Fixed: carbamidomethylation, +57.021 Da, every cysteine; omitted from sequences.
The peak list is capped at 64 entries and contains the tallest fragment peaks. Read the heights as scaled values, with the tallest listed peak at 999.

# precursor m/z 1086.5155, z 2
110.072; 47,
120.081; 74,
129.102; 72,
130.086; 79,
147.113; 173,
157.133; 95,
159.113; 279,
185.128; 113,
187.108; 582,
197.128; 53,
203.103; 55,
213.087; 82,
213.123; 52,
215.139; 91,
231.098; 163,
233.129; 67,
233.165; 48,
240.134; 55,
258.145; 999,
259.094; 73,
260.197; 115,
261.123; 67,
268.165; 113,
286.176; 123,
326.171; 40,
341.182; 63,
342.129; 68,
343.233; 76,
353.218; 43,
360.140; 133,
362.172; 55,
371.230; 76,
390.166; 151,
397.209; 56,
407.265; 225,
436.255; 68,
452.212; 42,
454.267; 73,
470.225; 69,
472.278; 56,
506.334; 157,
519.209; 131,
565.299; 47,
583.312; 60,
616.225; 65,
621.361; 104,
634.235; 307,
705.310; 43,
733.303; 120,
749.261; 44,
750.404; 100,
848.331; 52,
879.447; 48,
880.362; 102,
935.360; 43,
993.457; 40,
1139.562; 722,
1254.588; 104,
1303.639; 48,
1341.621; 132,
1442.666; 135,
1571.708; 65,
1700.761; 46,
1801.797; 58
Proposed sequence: SVALTEETSDPYEEDVFIK
ID confidence: 99%
Also possible: nothing close
Elemental formula: C96H146N20O37; Precursor mass error: +0.3 ppm; Explained intensity: 88%; Bonds covered: 16 of 18; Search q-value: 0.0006; Measured neutral mass: 2171.016 Da
Annotation: 147.113 is y1, 260.197 is y2, 407.265 is y3, 506.334 is y4, 621.361 is y5, 750.404 is y6, 879.447 is y7, 1139.562 is y9, 1254.588 is y10, 1341.621 is y11, 1442.666 is y12, 1571.708 is y13, 1700.761 is y14, 1801.797 is y15, 993.457 is y17 2+, 187.108 is b2, 258.145 is b3, 371.230 is b4, 472.278 is b5, 129.102 is y1-H2O, 130.086 is y1-NH3, 240.134 is b3-H2O, 353.218 is b4-H2O, 454.267 is b5-H2O, 583.312 is b6-H2O, 159.113 is a2, 343.233 is a4, 157.133 is internal-AL-CO, 185.128 is internal-AL, 197.128 is internal-LT-H2O, 203.103 is internal-TE-CO, 213.087 is internal-DP, 215.139 is internal-LT, 231.098 is internal-TE, 233.129 is internal-PY-CO, 259.094 is internal-EE, 261.123 is internal-PY, 268.165 is internal-ALT-H2O, 286.176 is internal-ALT, 342.129 is internal-TEE-H2O, 360.140 is internal-TEE, 362.172 is internal-DVF, 390.166 is internal-PYE, 519.209 is internal-PYEE, 634.235 is internal-PYEED, 733.303 is internal-PYEEDV, 120.081 is immonium F

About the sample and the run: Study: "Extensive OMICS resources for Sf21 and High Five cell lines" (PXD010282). Species in the dataset: Spodoptera frugiperda and Trichoplusia ni. Recorded for this sample: strain: Sf21; material: cells; extract: tryptic peptides, high pH reversed-phase prefractionated; method: MaxQuant Andromeda peak list, HCD FTMS. enzyme=trypsin. These are deconvoluted peaks, so an ion of higher charge, the precursor included, can appear at its 1+ m/z.